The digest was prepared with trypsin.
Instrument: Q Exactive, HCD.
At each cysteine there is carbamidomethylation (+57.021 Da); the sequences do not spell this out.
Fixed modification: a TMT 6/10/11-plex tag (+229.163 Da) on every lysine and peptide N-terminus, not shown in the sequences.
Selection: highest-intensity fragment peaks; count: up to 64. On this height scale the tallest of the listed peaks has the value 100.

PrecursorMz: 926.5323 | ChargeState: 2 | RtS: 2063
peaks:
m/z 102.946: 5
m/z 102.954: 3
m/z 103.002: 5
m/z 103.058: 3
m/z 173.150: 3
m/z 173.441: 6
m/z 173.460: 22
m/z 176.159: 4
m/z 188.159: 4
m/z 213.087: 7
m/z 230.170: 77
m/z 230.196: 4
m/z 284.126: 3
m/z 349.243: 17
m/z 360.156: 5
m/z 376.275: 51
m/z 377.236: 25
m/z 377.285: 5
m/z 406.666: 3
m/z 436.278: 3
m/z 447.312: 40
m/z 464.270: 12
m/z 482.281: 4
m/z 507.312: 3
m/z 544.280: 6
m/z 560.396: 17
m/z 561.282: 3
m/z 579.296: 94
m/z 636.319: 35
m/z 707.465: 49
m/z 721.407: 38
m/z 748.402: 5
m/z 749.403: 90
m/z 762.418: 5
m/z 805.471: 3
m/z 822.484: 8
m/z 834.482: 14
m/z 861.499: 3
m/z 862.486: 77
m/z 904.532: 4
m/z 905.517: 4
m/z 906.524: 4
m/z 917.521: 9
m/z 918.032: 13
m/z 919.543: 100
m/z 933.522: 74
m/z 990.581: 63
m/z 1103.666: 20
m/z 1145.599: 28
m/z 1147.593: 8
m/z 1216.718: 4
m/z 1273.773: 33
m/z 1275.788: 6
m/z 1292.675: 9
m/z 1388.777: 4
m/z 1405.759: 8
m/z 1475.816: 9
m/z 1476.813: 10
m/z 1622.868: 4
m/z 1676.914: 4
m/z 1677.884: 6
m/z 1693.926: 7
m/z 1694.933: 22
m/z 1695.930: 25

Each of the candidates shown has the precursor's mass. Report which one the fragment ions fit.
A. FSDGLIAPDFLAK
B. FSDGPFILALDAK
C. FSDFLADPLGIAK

A, namely FSDGLIAPDFLAK.

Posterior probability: 0.99
Identified fragments:
m/z 376.275: y1+ +K
m/z 447.312: y2+ +A
m/z 560.396: y3+ +L
m/z 707.465: y4+ +F
m/z 822.484: y5+ +D
m/z 919.543: y6+ +P
m/z 990.581: y7+ +A
m/z 1103.666: y8+ +I
m/z 1273.773: y10+ +GL
m/z 1475.816: y12+ +SD
m/z 377.236: b1+ +F
m/z 464.270: b2+ +S
m/z 579.296: b3+ +D
m/z 636.319: b4+ +G
m/z 749.403: b5+ +L
m/z 862.486: b6+ +I
m/z 933.522: b7+ +A
m/z 1145.599: b9+ +PD
m/z 1292.675: b10+ +F
m/z 1405.759: b11+ +L
m/z 805.471: y5-NH3+
m/z 561.282: b3-H2O+
m/z 349.243: a1+
m/z 436.278: a2+
m/z 721.407: a5+
m/z 917.521: precursor-H2O++
m/z 213.087: internal-PD
m/z 284.126: internal-APD
m/z 360.156: internal-PDF
m/z 230.170: cleaved tag
m/z 1476.813: y12+ isotope